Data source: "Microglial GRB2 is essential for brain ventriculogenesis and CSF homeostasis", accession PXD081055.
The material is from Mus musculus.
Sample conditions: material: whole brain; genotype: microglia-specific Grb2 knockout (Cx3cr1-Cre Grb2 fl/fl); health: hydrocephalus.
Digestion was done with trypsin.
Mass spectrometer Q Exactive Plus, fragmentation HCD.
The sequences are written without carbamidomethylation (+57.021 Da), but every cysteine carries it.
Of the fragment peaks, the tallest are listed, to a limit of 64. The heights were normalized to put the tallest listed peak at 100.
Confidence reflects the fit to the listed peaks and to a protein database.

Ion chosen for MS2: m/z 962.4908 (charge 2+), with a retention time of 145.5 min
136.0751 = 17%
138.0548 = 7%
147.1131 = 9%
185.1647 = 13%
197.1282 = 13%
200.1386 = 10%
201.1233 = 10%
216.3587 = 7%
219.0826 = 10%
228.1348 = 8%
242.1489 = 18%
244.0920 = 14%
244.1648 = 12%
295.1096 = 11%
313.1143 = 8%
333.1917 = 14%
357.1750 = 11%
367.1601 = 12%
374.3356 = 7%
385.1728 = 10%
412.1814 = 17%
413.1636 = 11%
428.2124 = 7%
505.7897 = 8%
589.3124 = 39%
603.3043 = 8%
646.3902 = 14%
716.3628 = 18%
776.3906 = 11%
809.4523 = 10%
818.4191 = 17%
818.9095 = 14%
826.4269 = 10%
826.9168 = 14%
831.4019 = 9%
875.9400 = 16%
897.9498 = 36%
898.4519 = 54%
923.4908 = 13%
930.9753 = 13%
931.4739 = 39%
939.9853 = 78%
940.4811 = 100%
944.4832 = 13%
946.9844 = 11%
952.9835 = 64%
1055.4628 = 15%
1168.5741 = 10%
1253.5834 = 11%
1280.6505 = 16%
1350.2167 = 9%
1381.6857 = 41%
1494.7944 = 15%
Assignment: QDSVITDEINYSLIWK (0.99)
Matched intensity: 27%
Bonds covered: 10 of 15
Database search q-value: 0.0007
Protein match: Glutamate--cysteine ligase catalytic subunit (Gclc, P97494)
Residues: 589-604
Species: Mus musculus
Neutral mass: 1922.967 Da
Order not fixed by the main ion series: S3-V4, D7-I9, S12-I14
Marked peaks:
898.4519  y15++
1381.6857  y11
412.1814  b4-H2O
136.0751  imm. Y
1280.6505  y10
1494.7944  y12
244.0920  b2
646.3902  y5
333.1917  y2
923.4908  y7
413.1636  b4-NH3
357.1750  int(EIN)
809.4523  y6
147.1131  y1
313.1143  b3-H2O